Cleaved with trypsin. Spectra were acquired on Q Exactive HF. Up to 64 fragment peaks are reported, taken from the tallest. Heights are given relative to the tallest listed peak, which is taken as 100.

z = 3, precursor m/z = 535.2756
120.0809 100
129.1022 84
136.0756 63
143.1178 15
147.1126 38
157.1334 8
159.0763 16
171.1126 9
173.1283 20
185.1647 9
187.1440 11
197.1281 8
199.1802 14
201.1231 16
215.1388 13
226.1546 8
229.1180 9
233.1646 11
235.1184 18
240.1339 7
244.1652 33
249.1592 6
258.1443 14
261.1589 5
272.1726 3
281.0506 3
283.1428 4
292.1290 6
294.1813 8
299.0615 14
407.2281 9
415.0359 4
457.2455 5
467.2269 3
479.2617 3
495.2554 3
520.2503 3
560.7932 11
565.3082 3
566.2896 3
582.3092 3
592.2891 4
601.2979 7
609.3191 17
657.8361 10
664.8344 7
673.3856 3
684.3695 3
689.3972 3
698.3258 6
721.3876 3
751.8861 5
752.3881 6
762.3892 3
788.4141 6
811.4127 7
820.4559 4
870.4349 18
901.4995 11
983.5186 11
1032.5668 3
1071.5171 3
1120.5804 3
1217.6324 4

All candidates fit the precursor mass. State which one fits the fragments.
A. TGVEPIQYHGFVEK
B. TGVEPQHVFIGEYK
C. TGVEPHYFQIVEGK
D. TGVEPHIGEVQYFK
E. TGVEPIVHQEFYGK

Chosen: D (TGVEPHIGEVQYFK). The number of matched b and y ions is 9 for A, 8 for B, 11 for C, 13 for D and 8 for E.

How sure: 0.99
Peaks accounted for: 147.11 y1; 294.18 y2; 457.25 y3; 684.37 y5; 870.43 y7; 983.52 y8; 1120.58 y9; 560.79 y9(2+); 1217.63 y10; 609.32 y10(2+); 751.89 y13(2+); 159.08 b2; 258.14 b3; 129.10 y1-H2O; 664.83 y11-H2O(2+); 240.13 b3-H2O; 143.12 IG-CO internal; 171.11 IG internal; 201.12 VE-CO internal; 229.12 VE internal; 235.12 PH internal; 292.13 QY internal; 120.08 F immonium; 136.08 Y immonium; 752.39 y13(2+) isotope